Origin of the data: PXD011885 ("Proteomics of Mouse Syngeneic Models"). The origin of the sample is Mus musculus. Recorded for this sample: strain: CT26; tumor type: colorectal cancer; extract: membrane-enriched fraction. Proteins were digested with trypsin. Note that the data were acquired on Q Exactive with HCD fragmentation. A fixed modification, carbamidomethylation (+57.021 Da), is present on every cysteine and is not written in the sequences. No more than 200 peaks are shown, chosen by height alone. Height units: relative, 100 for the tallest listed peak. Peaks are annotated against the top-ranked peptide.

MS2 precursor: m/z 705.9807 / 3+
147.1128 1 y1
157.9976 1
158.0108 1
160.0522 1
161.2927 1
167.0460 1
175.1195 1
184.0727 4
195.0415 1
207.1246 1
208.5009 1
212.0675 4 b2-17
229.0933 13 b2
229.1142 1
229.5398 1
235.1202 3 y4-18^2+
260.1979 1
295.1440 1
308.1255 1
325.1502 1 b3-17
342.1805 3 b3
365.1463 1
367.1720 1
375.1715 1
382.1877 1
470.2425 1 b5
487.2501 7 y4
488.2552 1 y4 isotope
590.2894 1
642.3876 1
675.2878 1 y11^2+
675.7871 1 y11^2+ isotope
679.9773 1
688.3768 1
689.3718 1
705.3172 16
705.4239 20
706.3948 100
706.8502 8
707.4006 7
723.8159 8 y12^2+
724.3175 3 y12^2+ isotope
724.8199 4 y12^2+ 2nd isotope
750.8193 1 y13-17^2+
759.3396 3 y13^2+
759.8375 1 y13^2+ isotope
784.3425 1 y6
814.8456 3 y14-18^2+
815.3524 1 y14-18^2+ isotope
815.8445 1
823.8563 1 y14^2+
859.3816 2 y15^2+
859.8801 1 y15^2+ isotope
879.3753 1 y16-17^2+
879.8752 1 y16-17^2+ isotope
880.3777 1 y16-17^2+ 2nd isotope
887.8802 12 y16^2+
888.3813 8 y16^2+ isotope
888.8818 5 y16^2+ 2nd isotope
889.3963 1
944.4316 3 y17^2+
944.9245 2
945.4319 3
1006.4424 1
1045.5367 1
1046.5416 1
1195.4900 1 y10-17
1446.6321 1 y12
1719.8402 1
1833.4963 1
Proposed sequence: NNLGAEAPHQNGECHPNEK (confidence 0.99)
Modifications: only the fixed ones
Molecular formula: C85H130N30O32S
Mass error: +0.7 ppm
Intensity explained: 35%
Backbone bonds with an ion: 10 of 18
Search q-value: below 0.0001
From protein: Heat shock protein 105 kDa (Hsph1, Q61699)
Protein positions: 832-850